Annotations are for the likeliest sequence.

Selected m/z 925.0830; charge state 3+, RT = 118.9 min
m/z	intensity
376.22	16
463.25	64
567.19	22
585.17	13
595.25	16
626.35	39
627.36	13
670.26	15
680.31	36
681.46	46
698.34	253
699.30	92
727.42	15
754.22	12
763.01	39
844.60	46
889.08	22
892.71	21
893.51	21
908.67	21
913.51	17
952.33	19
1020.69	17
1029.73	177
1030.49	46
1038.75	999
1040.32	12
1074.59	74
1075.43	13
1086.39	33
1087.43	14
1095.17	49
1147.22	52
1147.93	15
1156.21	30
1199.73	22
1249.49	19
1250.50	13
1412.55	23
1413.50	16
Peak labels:
* 1038.75 = y15 2+
* 698.34 = b6
* 1029.73 = y15-H2O 2+ or y15-NH3 2+
* 699.30 = b6 isotope
* 1074.59 = b18 2+
* 463.25 = y2
* 1095.17 = y16 2+
* 844.60 = y12 2+
* 681.46 = y10 2+
* 763.01 = y11 2+
* 626.35 = y3
* 680.31 = b6-H2O
* 1086.39 = b9
* 1156.21 = b19 2+
* 1412.55 = b11
* 1199.73 = b20 2+
* 567.19 = b5-H2O
* 893.51 = b15-H2O 2+
* 908.67 = y13 2+
* 1249.49 = b10
* 376.22 = y1
* 1413.50 = b11 isotope
* 727.42 = y4
* 1087.43 = b9 isotope
* 627.36 = y3 isotope
* 585.17 = b5
* 1250.50 = b10 isotope
Likeliest peptide: EDGPWIPYQYYSGSC(cam)ENTYSK(tmt) (99%)
Modified residues: carbamidomethylation on C15 and a TMT 6/10/11-plex tag on K21
Molecular formula: C122[13C]4H174N27[15N]O41S
Mass error: +2.0 ppm
Cleavages seen: 10 of 20
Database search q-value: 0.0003

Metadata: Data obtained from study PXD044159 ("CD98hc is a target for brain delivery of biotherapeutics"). Source organism: Homo sapiens. Protease used: trypsin. The measurements used Orbitrap Fusion as the mass spectrometer and CID for fragmentation. The fragment scans are low resolution (about ±0.5 m/z).